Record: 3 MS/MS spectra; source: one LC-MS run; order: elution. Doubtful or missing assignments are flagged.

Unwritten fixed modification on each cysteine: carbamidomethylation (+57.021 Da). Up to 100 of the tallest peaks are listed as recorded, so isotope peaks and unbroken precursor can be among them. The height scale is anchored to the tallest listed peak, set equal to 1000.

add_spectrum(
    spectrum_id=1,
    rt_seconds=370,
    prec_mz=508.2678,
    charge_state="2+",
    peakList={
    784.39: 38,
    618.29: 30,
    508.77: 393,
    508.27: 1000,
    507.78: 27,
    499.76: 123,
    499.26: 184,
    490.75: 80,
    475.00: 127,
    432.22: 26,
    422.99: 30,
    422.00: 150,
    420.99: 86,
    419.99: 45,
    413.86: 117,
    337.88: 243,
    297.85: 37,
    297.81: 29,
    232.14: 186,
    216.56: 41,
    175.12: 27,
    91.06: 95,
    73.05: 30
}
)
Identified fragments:
y_1: 175.12
y_2: 232.14
y_4: 432.22
precursor-H2O^2+: 499.26
precursor-H2O^2+ iso1: 499.76
precursor^2+: 508.27
precursor^2+ iso1: 508.77
b_7: 784.39
Top candidate: QLRGEAEGR - high, 90%
Bonds covered: 3 of 8
Protein match: Thiolase (FRAAL3420, Q0RK94)

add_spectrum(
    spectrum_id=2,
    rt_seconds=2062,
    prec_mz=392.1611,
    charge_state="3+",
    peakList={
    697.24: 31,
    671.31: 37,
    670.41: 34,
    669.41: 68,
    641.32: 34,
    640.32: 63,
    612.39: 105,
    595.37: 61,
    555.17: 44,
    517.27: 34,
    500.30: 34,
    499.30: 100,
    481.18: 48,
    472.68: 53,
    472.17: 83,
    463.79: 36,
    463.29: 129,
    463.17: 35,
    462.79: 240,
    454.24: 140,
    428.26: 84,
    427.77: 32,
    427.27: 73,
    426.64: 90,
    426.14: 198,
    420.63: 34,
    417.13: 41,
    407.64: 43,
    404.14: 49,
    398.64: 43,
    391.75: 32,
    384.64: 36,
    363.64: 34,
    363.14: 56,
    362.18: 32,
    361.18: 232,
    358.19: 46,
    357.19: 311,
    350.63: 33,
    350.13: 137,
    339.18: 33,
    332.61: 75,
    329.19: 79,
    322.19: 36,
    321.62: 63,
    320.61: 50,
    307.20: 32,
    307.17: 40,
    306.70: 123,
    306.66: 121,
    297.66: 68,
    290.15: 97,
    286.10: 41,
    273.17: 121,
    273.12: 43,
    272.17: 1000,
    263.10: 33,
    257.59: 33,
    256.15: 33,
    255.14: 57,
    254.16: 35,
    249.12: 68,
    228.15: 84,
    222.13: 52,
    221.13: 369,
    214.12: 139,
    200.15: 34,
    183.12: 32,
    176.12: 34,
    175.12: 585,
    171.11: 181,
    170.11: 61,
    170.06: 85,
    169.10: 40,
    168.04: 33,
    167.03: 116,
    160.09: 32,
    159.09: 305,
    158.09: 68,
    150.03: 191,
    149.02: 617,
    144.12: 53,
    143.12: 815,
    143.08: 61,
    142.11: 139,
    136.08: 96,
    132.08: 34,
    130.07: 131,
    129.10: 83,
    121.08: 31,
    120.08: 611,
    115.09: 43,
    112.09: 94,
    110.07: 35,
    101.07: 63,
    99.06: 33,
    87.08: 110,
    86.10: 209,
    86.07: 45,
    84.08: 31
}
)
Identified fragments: no assignments
Top candidate: unidentified

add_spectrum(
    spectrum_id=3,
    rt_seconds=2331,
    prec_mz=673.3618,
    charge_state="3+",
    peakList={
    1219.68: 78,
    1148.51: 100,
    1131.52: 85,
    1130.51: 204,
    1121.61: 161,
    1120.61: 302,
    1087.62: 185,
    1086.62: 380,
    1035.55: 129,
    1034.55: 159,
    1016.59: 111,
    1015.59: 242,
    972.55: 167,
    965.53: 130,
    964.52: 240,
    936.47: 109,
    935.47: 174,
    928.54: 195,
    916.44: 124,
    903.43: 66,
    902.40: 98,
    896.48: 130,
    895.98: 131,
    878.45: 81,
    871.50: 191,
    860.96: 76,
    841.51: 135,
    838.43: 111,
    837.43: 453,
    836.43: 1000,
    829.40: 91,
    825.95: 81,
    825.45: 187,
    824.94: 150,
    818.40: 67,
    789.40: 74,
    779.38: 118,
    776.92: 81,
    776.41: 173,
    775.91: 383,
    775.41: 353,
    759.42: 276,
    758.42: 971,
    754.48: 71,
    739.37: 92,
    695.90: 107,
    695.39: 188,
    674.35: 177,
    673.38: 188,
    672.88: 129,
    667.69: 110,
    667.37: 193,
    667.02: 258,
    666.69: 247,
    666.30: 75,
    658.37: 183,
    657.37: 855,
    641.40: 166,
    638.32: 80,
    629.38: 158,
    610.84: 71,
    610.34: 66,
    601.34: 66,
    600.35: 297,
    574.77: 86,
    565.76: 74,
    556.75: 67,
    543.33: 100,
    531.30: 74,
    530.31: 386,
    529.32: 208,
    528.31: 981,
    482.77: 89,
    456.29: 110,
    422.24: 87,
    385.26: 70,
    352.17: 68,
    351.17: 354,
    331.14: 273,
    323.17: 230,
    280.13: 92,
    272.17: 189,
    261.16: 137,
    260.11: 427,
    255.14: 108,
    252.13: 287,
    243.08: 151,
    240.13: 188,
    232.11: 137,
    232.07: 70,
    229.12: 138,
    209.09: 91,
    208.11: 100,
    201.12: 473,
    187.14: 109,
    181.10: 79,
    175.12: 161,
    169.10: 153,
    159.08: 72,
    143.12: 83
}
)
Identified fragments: no assignments
Top candidate: unassigned
Several fragments fit a peptide of similar m/z: DLGTGKEQSMTITGGSALPR [z=3] - y_1 175.12, b_2 229.12, y_2 272.17, y_3 385.26, y_4 456.29, y_5 543.33, y_6 600.35, y_7 657.37, y_8 758.42, b_8 829.40, y_9 871.50, b_9 916.44, y_10 972.55

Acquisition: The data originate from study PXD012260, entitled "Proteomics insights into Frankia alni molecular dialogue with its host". Sample source (organism): Frankia alni ACN14a. Conditions of this sample: strain: ACN14a. Enzyme used for proteolysis: trypsin. Measurements were performed with Q Exactive as the instrument.